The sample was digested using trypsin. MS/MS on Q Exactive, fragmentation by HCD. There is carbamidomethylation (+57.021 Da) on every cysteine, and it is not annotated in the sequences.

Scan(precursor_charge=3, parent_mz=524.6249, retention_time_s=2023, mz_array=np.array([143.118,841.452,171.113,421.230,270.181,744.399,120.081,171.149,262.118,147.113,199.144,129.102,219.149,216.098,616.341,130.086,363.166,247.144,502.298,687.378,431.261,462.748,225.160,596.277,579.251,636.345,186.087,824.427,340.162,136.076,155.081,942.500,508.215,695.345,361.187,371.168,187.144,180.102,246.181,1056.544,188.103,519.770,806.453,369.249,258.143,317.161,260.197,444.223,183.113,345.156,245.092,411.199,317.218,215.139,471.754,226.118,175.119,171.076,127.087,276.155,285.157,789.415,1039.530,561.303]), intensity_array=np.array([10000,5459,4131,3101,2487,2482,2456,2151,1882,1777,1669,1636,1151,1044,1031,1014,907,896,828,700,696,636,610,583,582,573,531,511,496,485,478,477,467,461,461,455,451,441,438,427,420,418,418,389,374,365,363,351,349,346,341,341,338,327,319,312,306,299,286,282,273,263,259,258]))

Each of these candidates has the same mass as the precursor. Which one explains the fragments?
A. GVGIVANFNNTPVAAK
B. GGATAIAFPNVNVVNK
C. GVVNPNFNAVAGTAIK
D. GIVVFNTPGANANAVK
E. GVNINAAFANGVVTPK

Answer: D, GIVVFNTPGANANAVK. In terms of matched b and y ions, the counts are 1 for A, 2 for B, 2 for C, 16 for D and 1 for E.

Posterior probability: 0.99
Peak identities: 120.081 immonium F, 127.087 PG-CO internal, 129.102 y1-H2O, 130.086 y1-NH3, 143.118 a2, 147.113 y1, 155.081 PG internal, 171.113 b2, 171.149 VV-CO internal, 186.087 AN internal, 188.103 NT-CO internal, 199.144 VV internal, 216.098 NT internal, 219.149 VF-CO internal, 226.118 PGA internal, 246.181 y2, 247.144 VF internal, 262.118 FN internal, 270.181 b3, 285.157 NAV internal, 317.218 y3, 340.162 PGAN internal, 345.156 FNT-H2O internal, 361.187 VFN internal, 363.166 FNT internal, 369.249 b4, 371.168 ANAN internal, 411.199 PGANA internal, 421.230 y9(2+), 431.261 y4, 462.748 y10-H2O(2+), 471.754 y10(2+), 502.298 y5, 519.770 y11-H2O(2+), 616.341 y6, 687.378 y7, 744.399 y8, 824.427 y9-NH3, 841.452 y9, 942.500 y10, 1056.544 y11